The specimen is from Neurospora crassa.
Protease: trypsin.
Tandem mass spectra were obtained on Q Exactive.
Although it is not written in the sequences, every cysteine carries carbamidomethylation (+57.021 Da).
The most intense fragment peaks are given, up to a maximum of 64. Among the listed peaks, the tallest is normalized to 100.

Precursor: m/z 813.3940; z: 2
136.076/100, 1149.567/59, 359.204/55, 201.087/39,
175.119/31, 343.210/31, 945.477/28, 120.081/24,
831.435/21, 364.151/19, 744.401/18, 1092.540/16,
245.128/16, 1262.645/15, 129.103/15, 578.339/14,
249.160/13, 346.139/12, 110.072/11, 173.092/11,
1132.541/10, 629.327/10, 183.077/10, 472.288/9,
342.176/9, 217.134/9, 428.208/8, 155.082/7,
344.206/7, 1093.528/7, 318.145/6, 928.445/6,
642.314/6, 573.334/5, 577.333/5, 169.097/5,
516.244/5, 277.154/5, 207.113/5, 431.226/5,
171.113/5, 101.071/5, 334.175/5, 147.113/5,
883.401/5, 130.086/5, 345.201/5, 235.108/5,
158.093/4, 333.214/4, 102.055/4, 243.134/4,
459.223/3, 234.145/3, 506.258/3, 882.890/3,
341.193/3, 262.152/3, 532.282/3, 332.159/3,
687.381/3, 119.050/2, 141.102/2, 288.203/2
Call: EAYLGFNSGNTLPSR 0.99
PTMs: none | Calculated monoisotopic mass: 1624.7845 Da | Mass error: -6.8 ppm | Explained intensity: 74% | From protein: GPI-anchored cell wall beta-1,3-endoglucanase EglC (NCU09175, Q7S340)
Explained peaks: 102.055 a1+ | 120.081 imm. F | 136.076 imm. Y | 158.093 y1-NH3+ | 171.113 internal-LG | 173.092 a2+ | 175.119 y1+ | 183.077 b2-H2O+ | 201.087 b2+ | 207.113 internal-AY-CO | 235.108 internal-AY | 245.128 y2-NH3+ | 249.160 internal-YL-CO | 262.152 y2+ | 277.154 internal-YL | 334.175 internal-YLG | 341.193 y3-H2O+ | 342.176 y3-NH3+ | 346.139 b3-H2O+ | 359.204 y3+ | 364.151 b3+ | 459.223 b4-H2O+ | 472.288 y4+ | 516.244 b5-H2O+ | 573.334 y5+ | 687.381 y6+ | 744.401 y7+ | 831.435 y8+ | 928.445 y9-NH3+ | 945.477 y9+ | 1092.540 y10+ | 1132.541 y11-NH3+ | 1149.567 y11+ | 1262.645 y12+